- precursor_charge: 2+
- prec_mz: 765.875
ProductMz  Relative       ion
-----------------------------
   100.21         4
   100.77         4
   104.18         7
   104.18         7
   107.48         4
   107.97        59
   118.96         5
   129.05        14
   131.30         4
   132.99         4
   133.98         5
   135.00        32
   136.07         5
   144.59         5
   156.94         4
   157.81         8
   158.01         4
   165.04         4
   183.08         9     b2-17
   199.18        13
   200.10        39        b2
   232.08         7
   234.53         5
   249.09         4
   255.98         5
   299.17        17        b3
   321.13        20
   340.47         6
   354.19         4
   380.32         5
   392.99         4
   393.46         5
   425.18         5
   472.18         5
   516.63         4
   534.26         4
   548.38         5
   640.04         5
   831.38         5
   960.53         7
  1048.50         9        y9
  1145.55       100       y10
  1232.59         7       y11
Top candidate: AQVSPPASDMLQMR
Confidence in the match: probable
Mods: none | Chemical formula: C63H107N19O21S2 | Theoretical neutral mass: 1529.7330 Da | Matched intensity: 38% | Cleavages seen: 4 of 13 | Species: Mus musculus | Order not fixed by the main ion series: A1-Q2, P6-R14

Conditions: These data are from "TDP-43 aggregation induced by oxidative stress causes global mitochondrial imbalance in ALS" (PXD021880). Organism(s): Mus musculus. For digestion, trypsin was used. Note that the instrument was Q Exactive HF. Where isotope peaks gave a fragment's charge, it was converted to its singly charged m/z.